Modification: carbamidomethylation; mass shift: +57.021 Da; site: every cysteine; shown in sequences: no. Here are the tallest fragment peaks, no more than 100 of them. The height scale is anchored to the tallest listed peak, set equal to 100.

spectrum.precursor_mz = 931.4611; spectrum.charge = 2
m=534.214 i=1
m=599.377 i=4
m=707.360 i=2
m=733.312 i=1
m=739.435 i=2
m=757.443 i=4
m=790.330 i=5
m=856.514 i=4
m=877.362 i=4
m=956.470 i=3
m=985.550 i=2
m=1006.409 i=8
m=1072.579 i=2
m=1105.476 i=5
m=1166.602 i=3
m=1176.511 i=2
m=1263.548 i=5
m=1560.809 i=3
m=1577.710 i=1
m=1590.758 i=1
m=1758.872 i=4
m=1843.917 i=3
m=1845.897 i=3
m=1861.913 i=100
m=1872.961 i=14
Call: LSALK(+86.04)SAVESGQADDER (confidence 0.90)
Precursor mass error: +0.6 ppm
Backbone bonds with an ion: 9 of 16
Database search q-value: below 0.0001
Order not shown by the fragments: L1-A3, L4-K5, Q12-A13, D14-R17
Assignments: precursor 1861.913; y9 1006.409; y7 790.330; y10 1105.476; y12 1263.548; y8 877.362; b7 757.443; b8 856.514; b5 599.377; y11 1176.511; b9 985.550; b7-H2O 739.435; b10 1072.579; y4 534.214; y14 1590.758; y6 733.312

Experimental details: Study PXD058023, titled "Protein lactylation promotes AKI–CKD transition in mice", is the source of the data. organism=Mus musculus. Sample conditions: material: kidney. enzyme=trypsin. Acquisition instrument: timsTOF Pro. These are deconvoluted peaks, so an ion of higher charge, the precursor included, can appear at its 1+ m/z.